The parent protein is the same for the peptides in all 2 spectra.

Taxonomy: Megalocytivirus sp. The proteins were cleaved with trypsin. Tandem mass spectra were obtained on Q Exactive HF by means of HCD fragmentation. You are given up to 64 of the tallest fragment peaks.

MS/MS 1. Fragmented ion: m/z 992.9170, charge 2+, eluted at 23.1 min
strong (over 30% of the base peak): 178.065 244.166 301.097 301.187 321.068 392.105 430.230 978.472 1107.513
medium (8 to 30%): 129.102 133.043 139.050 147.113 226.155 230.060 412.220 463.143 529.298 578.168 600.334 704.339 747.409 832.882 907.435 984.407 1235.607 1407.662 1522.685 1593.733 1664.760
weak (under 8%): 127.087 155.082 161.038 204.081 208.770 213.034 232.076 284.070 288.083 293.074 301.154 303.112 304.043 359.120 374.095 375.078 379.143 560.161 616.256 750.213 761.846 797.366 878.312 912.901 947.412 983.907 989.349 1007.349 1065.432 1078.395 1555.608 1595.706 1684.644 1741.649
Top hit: C(cam)C(cam)AADD(cam)KEAC(cam)FAVEGPK
Reliability: strong, 90%
Annotation: 127.087 internal GP-CO | 129.102 y1-H2O | 133.043 a1 | 147.113 y1 | 155.082 internal GP | 204.081 internal C(cam)A-CO | 226.155 y2-H2O | 232.076 internal C(cam)A | 244.166 y2 | 288.083 internal DD(cam) | 293.074 a2 | 301.187 y3 | 303.112 internal C(cam)AA | 321.068 b2 | 359.120 internal ADD(cam) | 374.095 b3-H2O | 379.143 internal AC(cam)F | 392.105 b3 | 412.220 y4-H2O | 430.230 y4 | 463.143 b4 | 529.298 y5 | 560.161 b5-H2O | 578.168 b5 | 600.334 y6 | 704.339 y12++ | 747.409 y7 | 750.213 b6 | 761.846 y13++ | 797.366 y14++ | 832.882 y15++ | 878.312 b7 | 907.435 y8 | 912.901 y16++ | 978.472 y9 | 983.907 p-H2O++ | 984.407 p-NH3++ | 989.349 b8-H2O | 1007.349 b8 | 1078.395 b9 | 1107.513 y10 | 1235.607 y11 | 1407.662 y12 | 1522.685 y13 | 1555.608 b13 | 1593.733 y14 | 1664.760 y15 | 1684.644 b14 | 1741.649 b15

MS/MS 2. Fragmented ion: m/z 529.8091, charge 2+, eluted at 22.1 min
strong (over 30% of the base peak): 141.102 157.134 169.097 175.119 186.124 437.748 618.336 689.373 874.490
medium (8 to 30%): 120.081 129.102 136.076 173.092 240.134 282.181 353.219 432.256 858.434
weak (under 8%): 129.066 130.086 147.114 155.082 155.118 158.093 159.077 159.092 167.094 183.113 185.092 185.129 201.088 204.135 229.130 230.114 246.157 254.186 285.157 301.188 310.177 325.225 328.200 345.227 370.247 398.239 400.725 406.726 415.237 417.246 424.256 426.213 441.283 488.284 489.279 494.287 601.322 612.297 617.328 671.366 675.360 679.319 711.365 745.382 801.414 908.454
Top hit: ALK(cam)AWSVAR
Reliability: strong, 90%
Annotation: 157.134 a2 | 158.093 y1-NH3 | 159.092 Imm-W | 175.119 y1 | 185.129 b2 | 229.130 y2-NH3 | 246.157 y2 | 328.200 y3-NH3 | 345.227 y3 | 353.219 b3-NH3 | 370.247 b3 | 424.256 b4-NH3 | 432.256 y4 | 437.748 y7++ | 441.283 b4 | 494.287 y8++ | 618.336 y5 | 671.366 y6-H2O | 689.373 y6 | 874.490 y7

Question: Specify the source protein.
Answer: Albumin (ALB, P02769, Bos taurus).

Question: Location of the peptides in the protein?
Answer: ALKAWSVAR (233-241), CCAADDKEACFAVEGPK (581-597).

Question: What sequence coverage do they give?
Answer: 26/607 residues (4%).